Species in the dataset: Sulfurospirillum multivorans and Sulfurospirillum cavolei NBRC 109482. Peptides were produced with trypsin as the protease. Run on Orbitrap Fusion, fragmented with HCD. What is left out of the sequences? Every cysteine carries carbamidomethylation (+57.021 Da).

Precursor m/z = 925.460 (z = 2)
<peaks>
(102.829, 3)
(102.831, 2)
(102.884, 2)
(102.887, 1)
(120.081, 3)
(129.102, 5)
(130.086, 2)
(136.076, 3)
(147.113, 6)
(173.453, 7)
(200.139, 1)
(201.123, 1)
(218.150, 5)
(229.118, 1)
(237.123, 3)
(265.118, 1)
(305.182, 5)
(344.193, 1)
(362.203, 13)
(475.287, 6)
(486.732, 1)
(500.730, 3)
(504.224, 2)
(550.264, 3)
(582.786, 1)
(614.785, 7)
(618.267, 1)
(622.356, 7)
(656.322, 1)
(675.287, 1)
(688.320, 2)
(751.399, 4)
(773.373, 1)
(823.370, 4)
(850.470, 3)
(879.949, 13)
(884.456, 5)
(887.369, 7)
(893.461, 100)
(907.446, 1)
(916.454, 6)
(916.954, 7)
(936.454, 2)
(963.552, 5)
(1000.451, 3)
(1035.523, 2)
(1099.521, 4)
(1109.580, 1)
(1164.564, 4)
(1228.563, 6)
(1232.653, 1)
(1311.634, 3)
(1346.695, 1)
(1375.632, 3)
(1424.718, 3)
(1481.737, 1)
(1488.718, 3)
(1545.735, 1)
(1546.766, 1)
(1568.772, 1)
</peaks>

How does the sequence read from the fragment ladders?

Neutral mass 1848.905 Da (precursor m/z 925.460, 2+).

y series | from C-terminus | start H2O + H+ (19.018):
y1 147.113: +128.095 = K
y2 218.150: +71.037 = A
y3 305.182: +87.032 = S
y4 362.203: +57.021 = G
y5 475.287: +113.084 = L/I
y6 622.356: +147.069 = F
y7 751.399: +129.043 = E
y8 850.470: +99.071 = V
y9 963.552: +113.082 = L/I
y? 1232.653: +269.101 = an unresolved gap
y? 1346.695: +114.042 = N
y? 1546.766: +200.071 = a mass that would fit A + E
Going from the last y ion to the whole peptide (MH+): 303.15 = a mass that would fit M(+15.99) + R

b series (read from the N-terminus; start 1.007, a proton):
b? 504.224: +503.217 = an unresolved gap
b? 618.267: +114.043 = N
b? 675.287: +57.020 = G
b? 887.369: +212.082 = a mass that would fit D + P
b? 1000.451: +113.082 = L/I
b? 1099.521: +99.070 = V
b? 1228.563: +129.042 = E
b? 1375.632: +147.069 = F
b? 1488.718: +113.086 = L/I
b? 1545.735: +57.017 = G
What is left from the last b ion to MH+ less water: 286.17 = an unresolved gap

From these steps alone: [gap 303.15][gap 200.071]NG[gap 212.082]LVEFLGSAK. I and L are not distinguished.

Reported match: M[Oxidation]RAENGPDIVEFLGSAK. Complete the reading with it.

303.15 Da is M[Oxidation]R, whose residues add up to 303.137.
200.071 Da is AE, whose residues add up to 200.080.
212.082 Da is PD, whose residues add up to 212.080.
Whole peptide: calculated 1848.904 Da, measured 1848.905.

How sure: 0.99
Peak identities: 893.461 (precursor-CH4SO^2+) | 362.203 (y4) | 916.954 (precursor-NH3^2+) | 614.785 (b11^2+) | 622.356 (y6) | 887.369 (b8) | 475.287 (y5) | 1228.563 (b11) | 916.454 (precursor-H2O^2+) | 147.113 (y1) | 129.102 (y1-H2O) | 305.182 (y3) | 963.552 (y9) | 218.150 (y2) | 751.399 (y7) | 823.370 (b8-CH4SO) | 1164.564 (b11-CH4SO) | 1099.521 (b10) | 1000.451 (b9) | 500.730 (b9^2+) | 850.470 (y8) | 120.081 (Imm-F) | 1375.632 (b12) | 1424.718 (b13-CH4SO) | 1311.634 (b12-CH4SO) | 550.264 (b10^2+) | 1488.718 (b13) | 130.086 (y1-NH3) | 1035.523 (b10-CH4SO) | 688.320 (b12^2+) | 504.224 (b4) | 936.454 (b9-CH4SO) | 344.193 (y4-H2O) | 1481.737 (b14-CH4SO) | 1546.766 (y15) | 1545.735 (b14) | 1346.695 (y13) | 201.123 (y2-NH3) | 773.373 (b14^2+) | 229.118 (int(DI)) | 618.267 (b5) | 675.287 (b6) | 1232.653 (y12) | 200.139 (y2-H2O) | 1568.772 (b15-CH4SO)